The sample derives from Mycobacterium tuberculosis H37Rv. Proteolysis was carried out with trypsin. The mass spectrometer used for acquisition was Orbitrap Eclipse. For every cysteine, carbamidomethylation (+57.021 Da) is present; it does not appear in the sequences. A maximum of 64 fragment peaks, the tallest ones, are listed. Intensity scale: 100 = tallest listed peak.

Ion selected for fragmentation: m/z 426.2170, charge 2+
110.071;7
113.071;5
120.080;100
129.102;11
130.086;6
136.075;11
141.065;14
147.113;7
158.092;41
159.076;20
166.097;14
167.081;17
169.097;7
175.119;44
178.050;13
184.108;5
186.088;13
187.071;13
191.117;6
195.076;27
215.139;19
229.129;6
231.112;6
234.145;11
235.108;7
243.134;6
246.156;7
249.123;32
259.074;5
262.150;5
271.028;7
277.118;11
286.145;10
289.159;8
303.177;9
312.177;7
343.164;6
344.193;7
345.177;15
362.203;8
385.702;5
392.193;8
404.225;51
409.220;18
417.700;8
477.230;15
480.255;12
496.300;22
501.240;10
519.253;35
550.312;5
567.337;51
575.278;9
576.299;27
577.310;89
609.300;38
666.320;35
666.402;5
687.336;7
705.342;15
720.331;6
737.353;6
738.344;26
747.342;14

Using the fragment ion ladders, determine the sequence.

The 2+ precursor ion, m/z 426.2170, has neutral mass 850.419 Da.

y ions, from the C-terminus, starting at water plus a proton (19.018):
y1 175.119: +156.101 = R
y2 246.156: +71.037 = A
y3 409.220: +163.064 = Y
y5 609.300: +200.080 = a gap consistent with A + E
y6 738.344: +129.044 = E
Difference between MH+ and the last y ion: 113.08 = L/I

From these steps alone: LE[gap 200.080]YAR. Read L as L or I.

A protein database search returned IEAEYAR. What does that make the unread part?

200.080 = AE (calculated 200.080)
Whole peptide: calculated 850.418 Da, measured 850.419.

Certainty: 99%
Labelled peaks: y1 (175.119); y2 (246.156); y3 (409.220); y5 (609.300); y6 (738.344); b2 (243.134); y1-NH3 (158.092); y2-NH3 (229.129); y3-NH3 (392.193); y6-H2O (720.331); a2 (215.139); p-NH3 2+ (417.700); Y immonium (136.075)